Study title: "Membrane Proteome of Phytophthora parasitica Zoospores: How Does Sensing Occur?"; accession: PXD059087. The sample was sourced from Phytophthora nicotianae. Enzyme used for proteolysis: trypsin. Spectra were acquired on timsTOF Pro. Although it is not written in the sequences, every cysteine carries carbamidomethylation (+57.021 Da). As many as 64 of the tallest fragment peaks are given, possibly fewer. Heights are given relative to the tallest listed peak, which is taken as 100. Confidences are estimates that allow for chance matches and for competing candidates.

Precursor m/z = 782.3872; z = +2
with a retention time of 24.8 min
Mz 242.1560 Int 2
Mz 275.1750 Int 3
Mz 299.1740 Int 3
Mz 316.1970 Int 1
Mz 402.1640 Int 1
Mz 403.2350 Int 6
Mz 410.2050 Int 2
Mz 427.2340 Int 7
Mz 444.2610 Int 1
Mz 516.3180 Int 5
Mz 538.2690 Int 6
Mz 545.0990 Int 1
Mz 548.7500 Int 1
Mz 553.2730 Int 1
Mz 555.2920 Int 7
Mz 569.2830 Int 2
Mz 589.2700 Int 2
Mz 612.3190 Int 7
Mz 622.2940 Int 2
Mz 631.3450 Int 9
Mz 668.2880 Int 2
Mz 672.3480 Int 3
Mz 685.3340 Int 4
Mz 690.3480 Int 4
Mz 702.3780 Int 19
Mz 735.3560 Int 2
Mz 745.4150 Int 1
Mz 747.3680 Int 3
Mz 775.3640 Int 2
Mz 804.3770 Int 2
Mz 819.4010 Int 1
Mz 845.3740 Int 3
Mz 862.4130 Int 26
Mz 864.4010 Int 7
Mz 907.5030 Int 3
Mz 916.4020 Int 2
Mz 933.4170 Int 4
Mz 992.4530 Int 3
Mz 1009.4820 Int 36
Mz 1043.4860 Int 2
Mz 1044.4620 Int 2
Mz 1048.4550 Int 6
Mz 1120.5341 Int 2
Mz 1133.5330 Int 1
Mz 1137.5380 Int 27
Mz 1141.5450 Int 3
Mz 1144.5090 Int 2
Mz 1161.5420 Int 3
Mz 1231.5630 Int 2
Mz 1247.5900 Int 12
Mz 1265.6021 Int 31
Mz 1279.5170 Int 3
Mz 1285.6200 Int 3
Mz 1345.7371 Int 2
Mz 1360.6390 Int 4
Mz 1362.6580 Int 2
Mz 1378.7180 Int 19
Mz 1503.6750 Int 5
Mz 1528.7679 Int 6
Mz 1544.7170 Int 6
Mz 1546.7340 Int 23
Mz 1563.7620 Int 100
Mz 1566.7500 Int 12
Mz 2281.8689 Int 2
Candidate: ANIQQFCADIQAGK, 0.99
PTMs: only the fixed ones
Monoisotopic mass: 1562.7511 Da
Matched intensity: 70%
Backbone bonds with an ion: 10 of 13
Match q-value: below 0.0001
From protein: Leukotriene A-4 hydrolase (AM587_10011396, A0A0W8CXJ3)
Location: 178-191
Species: Phytophthora nicotianae
Precursor neutral mass: 1562.760 Da
Marked peaks: 275.1750 is y3 | 299.1740 is b3 | 403.2350 is y4 | 410.2050 is b4-NH3 | 427.2340 is b4 | 516.3180 is y5 | 538.2690 is b5-NH3 | 555.2920 is b5 | 569.2830 is y10 2+ | 631.3450 is y6 | 685.3340 is b6-NH3 | 702.3780 is y7 | 845.3740 is b7-NH3 | 862.4130 is y8 | 916.4020 is b8-NH3 | 933.4170 is b8 | 992.4530 is y9-NH3 | 1009.4820 is y9 | 1048.4550 is b9 | 1137.5380 is y10 | 1144.5090 is b10-NH3 | 1161.5420 is b10 | 1247.5900 is y11-H2O | 1265.6021 is y11 | 1360.6390 is b12 | 1563.7620 is precursor